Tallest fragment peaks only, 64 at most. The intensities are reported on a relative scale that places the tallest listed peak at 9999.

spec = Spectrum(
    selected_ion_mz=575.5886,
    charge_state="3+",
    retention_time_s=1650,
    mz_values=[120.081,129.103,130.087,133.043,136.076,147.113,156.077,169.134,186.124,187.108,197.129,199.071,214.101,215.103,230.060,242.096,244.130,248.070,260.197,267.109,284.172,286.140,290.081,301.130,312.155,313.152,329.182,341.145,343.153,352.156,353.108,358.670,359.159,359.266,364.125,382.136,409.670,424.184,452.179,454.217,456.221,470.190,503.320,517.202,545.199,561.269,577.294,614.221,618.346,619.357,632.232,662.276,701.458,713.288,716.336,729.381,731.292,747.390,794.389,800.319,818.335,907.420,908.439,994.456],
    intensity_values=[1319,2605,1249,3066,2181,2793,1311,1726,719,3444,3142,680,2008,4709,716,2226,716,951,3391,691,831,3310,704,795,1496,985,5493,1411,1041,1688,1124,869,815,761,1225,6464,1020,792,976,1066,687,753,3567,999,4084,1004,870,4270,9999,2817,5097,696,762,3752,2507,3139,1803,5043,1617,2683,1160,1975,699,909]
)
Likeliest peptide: DEHYSVSC(+57.02)Q(+0.98)N(+0.98)GSVLK
Match probability: 99%
Molecular formula: C71H109N19O29S | Share of listed intensity explained: 61% | Bonds covered: 11 of 14 | Observed mass: 1723.744 Da | Order not fixed by the main ion series: D1-H3, G11-S12
Matched peaks: 129.103 is y1-H2O, 130.087 is y1-NH3, 133.043 is imm(C(cam)), 136.076 is imm(Y), 147.113 is y1, 187.108 is int SV, 230.060 is int SC(+57.02)-H2O, 244.130 is int GSV, 248.070 is int SC(+57.02), 260.197 is y2, 267.109 is int EH, 290.081 is int C(+57.02)Q(+0.98), 301.130 is int HY, 359.159 is int N(+0.98)GSV, 359.266 is y3, 364.125 is b3-H2O, 382.136 is b3, 409.670 is b7^2, 454.217 is y8^2, 503.320 is y5, 517.202 is a4, 545.199 is b4, 614.221 is b5-H2O, 618.346 is y6, 632.232 is b5, 713.288 is b6-H2O, 729.381 is y7-H2O, 747.390 is y7, 800.319 is b7-H2O, 818.335 is b7, 907.420 is y8, 994.456 is y9

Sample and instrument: The protease used was trypsin. The instrument used was Q Exactive.